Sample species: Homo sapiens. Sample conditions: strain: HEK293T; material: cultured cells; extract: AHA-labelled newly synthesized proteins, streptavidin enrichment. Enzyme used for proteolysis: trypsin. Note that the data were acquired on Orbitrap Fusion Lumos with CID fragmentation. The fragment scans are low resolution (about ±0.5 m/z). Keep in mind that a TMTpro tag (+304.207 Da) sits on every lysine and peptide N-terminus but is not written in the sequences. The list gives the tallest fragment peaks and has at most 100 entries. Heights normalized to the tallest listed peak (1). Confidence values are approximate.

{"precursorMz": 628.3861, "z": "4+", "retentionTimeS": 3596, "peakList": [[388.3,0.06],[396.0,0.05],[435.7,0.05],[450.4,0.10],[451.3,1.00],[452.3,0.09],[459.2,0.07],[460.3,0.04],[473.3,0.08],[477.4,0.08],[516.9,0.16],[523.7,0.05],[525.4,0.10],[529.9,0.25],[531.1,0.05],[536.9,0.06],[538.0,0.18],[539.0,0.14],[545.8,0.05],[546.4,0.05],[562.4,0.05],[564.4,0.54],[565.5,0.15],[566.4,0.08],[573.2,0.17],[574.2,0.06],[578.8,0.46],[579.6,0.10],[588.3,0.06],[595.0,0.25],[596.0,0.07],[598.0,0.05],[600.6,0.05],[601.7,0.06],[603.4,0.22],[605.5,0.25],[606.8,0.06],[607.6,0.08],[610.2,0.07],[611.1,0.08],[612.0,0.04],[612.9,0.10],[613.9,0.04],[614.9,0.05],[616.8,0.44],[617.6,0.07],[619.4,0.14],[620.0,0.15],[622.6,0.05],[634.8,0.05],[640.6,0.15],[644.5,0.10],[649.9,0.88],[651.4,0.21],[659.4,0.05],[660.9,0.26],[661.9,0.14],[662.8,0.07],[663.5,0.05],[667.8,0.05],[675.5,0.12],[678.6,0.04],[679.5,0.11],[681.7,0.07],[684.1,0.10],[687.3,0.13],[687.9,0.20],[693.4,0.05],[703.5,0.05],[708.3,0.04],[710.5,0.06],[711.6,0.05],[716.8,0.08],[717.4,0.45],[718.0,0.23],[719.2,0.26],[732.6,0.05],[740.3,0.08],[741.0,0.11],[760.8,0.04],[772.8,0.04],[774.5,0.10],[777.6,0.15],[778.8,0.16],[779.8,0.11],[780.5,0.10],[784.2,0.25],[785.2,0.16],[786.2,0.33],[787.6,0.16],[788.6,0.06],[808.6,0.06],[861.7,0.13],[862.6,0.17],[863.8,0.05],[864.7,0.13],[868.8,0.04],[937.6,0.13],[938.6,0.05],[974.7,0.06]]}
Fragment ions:
mz,ion
451.3,y1
452.3,y1 isotope
538.0,b7++
564.4,y2
565.5,y2 isotope
578.8,b10+++
595.0,b8++
616.8,b11+++
649.9,b12+++
651.4,b9++
675.5,b4
719.2,y7++
774.5,b5
777.6,y4
787.6,y8++
937.6,b6
938.6,b6 isotope
Proposed peptides:
#1 IGAEVYHNLKNVIK (high)
Modifications: only the fixed ones
Elemental formula: C97[13C]21H195N23[15N]6O29
Theoretical neutral mass: 2509.5202 Da
Precursor error: -2.0 ppm
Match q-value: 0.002
Species: Homo sapiens
Residues whose order the peaks leave open: I1-E4